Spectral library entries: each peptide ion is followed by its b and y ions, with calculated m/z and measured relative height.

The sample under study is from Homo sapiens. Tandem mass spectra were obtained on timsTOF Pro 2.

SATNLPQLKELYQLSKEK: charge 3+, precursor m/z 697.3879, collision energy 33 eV
374.167; 504 b4+
487.251; 619 b5+
491.282; 964 y4+
504.790; 669 y8++
569.311; 245 y9++
604.366; 400 y5+
633.359; 509 y10++
732.425; 515 y6+
802.456; 999 y13++
858.998; 535 y14++
895.488; 255 y7+
908.004; 524 b16++
916.020; 584 y15++
966.544; 440 y16++
972.525; 604 b17++
1082.584; 335 b10+
1486.790; 280 b13+
1506.853; 235 y12+

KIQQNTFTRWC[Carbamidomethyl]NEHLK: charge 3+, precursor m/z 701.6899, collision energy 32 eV
370.245; 367 b3+
397.256; 639 y3+
571.780; 712 y8++
622.304; 999 y9++
695.838; 733 y10++
789.386; 395 b12++
800.372; 575 y6+
853.907; 812 b13++
867.412; 949 y13++
922.436; 661 b14++
931.442; 970 y14++
978.979; 783 b15++
986.451; 589 y7+
987.984; 920 y15++

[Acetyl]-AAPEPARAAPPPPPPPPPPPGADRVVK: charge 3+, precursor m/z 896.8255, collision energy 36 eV
439.230; 723 b9++
487.756; 763 b10++
536.283; 638 b11++
566.827; 823 y11++
584.809; 598 b12++
633.336; 718 b13++
663.880; 256 y13++
681.862; 452 b14++
712.406; 572 y14++
730.388; 171 b15++
760.933; 507 y15++
809.459; 552 y16++
857.986; 517 y17++
877.453; 999 b9+
906.512; 447 y18++
938.542; 141 y9+
974.505; 291 b10+
1035.595; 311 y10+
1071.558; 271 b11+
1132.647; 246 y11+
1139.645; 266 y23++
1168.611; 371 b12+
1229.700; 246 y12+
1326.753; 517 y13+
1362.716; 125 b14+
1423.806; 346 y14+
1459.769; 276 b15+
1520.858; 216 y15+

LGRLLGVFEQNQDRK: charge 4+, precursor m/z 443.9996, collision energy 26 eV
303.214; 276 y2+
327.214; 234 b3+
330.675; 309 y5++
440.298; 114 b4+
532.760; 353 y8++
546.299; 217 y4+
553.382; 264 b5+
610.404; 999 b6+
610.805; 337 y10++
660.342; 554 y5+
709.472; 211 b7+
788.401; 403 y6+
856.540; 139 b8+
917.444; 314 y7+
1064.512; 145 y8+

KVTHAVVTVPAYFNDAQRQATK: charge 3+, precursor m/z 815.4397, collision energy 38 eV
466.277; 579 b4+
537.314; 463 b5+
552.332; 586 b11++
636.383; 145 b6+
671.331; 536 y11++
735.451; 492 b7+
802.453; 384 y7+
836.499; 630 b8+
904.968; 615 y16++
917.480; 572 y8+
954.502; 514 y17++
990.021; 246 y18++
1058.550; 652 y19++
1063.561; 999 b19++
1109.074; 673 y20++
1149.603; 666 b21++
1266.720; 601 b12+
1412.692; 311 y12+
1509.745; 376 y13+

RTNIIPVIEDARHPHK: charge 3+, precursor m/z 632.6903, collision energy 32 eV
284.172; 253 y2+
372.199; 519 b3+
373.214; 999 y6++
381.224; 882 y3+
397.748; 993 b7++
485.283; 318 b4+
495.249; 694 y8++
551.791; 578 y9++
598.367; 928 b5+
601.325; 915 y10++
649.852; 603 y11++
674.385; 363 y5+
689.894; 616 b12++
745.422; 798 y6+
758.423; 928 b13++
794.488; 707 b7+
860.449; 331 y7+
875.479; 519 b15++
907.572; 545 b8+
989.491; 292 y8+
1036.615; 532 b9+
1102.575; 500 y9+
1151.642; 363 b10+
1298.696; 298 y11+

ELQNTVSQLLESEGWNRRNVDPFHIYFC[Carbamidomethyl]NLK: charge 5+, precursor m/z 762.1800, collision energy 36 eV
371.193; 434 b3+
374.240; 228 y3+
479.247; 822 y7++
547.776; 611 y8++
586.283; 325 b5+
669.837; 931 y10++
681.339; 502 y5+
833.906; 554 y13++
844.402; 999 y6+
911.956; 725 y14++
957.486; 662 y7+
992.990; 617 b17++
1013.526; 497 b9+
1283.636; 668 b22++
1338.666; 428 y10+

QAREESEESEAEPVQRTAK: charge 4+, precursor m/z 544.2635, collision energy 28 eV
302.182; 764 y5++
400.243; 508 y7++
415.686; 480 b7++
464.764; 570 y8++
475.299; 451 y4+
500.283; 390 y9++
564.804; 393 y10++
588.244; 393 b10++
603.357; 278 y5+
608.320; 999 y11++
614.289; 292 b5+
672.841; 191 y12++
701.321; 166 b6+
702.426; 216 y6+
737.363; 523 y13++
786.345; 321 b14++
799.478; 364 y7+
830.364; 343 b7+
928.521; 69 y8+
959.406; 314 b8+
999.558; 188 y9+

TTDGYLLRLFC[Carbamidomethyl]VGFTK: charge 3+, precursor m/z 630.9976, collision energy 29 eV
203.103; 75 b2+
318.130; 123 b3+
356.178; 170 y6++
375.151; 80 b4+
395.229; 65 y3+
452.250; 96 y4+
460.745; 159 b8++
517.287; 133 b9++
538.214; 95 b5+
551.319; 29 y5+
564.305; 75 y9++
620.847; 128 y10++
651.298; 91 b6+
677.389; 270 y11++
711.349; 89 y6+
720.371; 150 b12++
758.921; 125 y12++
787.432; 374 y13++
844.945; 999 y14++
858.418; 205 y7+
872.940; 25 b15++
895.469; 223 y15++
920.484; 107 b8+
971.502; 38 y8+
1033.568; 46 b9+
1127.603; 38 y9+

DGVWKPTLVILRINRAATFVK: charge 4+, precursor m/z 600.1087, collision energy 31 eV
272.124; 999 b3+
458.203; 778 b4+
807.514; 905 y14++
858.038; 630 y15++
897.483; 510 b8+
906.516; 60 y8+
906.565; 879 y16++
970.612; 718 y17++

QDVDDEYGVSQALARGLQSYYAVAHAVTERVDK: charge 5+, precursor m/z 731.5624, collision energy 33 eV
343.161; 175 b3+
458.188; 892 b4+
527.786; 570 y9++
563.304; 512 y10++
573.215; 49 b5+
612.838; 643 y11++
646.352; 404 y5+
648.357; 482 y12++
702.258; 556 b6+
729.889; 999 y13++
747.400; 429 y6+
811.420; 44 y14++
846.468; 429 y7+
854.936; 717 y15++
865.321; 975 b7+
909.437; 448 b17++
917.505; 292 y8+
918.966; 717 y16++
922.342; 931 b8+
1021.411; 370 b9+
1054.564; 614 y9+
1108.443; 268 b10+
1125.601; 370 y10+
1224.670; 249 y11+
1236.501; 141 b11+

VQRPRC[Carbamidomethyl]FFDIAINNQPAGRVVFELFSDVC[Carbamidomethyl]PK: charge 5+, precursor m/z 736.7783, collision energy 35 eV
244.166; 411 y2+
404.196; 290 y3+
483.242; 89 y8++
503.265; 360 y4+
603.795; 789 b9++
618.292; 299 y5+
621.297; 51 y10++
660.338; 579 b10++
695.856; 999 b11++
705.324; 360 y6+
752.398; 742 b12++
797.420; 271 b6+
809.420; 635 b13++
852.392; 439 y7+
862.445; 486 y15++
866.441; 443 b14++
910.972; 770 y16++
930.470; 803 b15++
944.488; 425 b7+
965.476; 187 y8+
1032.023; 107 y18++
1094.519; 583 y9+
1390.705; 42 b11+

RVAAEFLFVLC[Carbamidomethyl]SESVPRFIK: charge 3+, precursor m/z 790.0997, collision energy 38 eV
394.227; 497 b7++
407.265; 402 y3+
467.761; 560 b8++
517.295; 615 b9++
527.294; 262 b5+
531.801; 457 y9++
573.837; 628 b10++
611.816; 999 y10++
660.419; 344 y5+
668.358; 642 y11++
674.362; 371 b6+
697.368; 118 b12++
717.892; 466 y12++
759.488; 610 y6+
761.890; 380 b13++
787.446; 552 b7+
791.427; 610 y13++
846.520; 696 y7+
934.515; 642 b8+
975.562; 190 y8+
981.517; 353 b17++
1021.543; 190 y17++
1033.583; 624 b9+
1055.051; 398 b18++
1062.594; 258 y9+
1111.593; 344 b19++
1146.667; 362 b10+
1222.625; 425 y10+
1306.698; 122 b11+
1335.709; 240 y11+
1434.777; 316 y12+
1522.772; 41 b13+

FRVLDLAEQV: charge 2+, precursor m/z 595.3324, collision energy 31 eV
446.225; 488 y4+
516.329; 235 b4+
631.356; 502 b5+
744.440; 999 b6+
815.477; 821 b7+
944.520; 848 b8+
1072.579; 235 b9+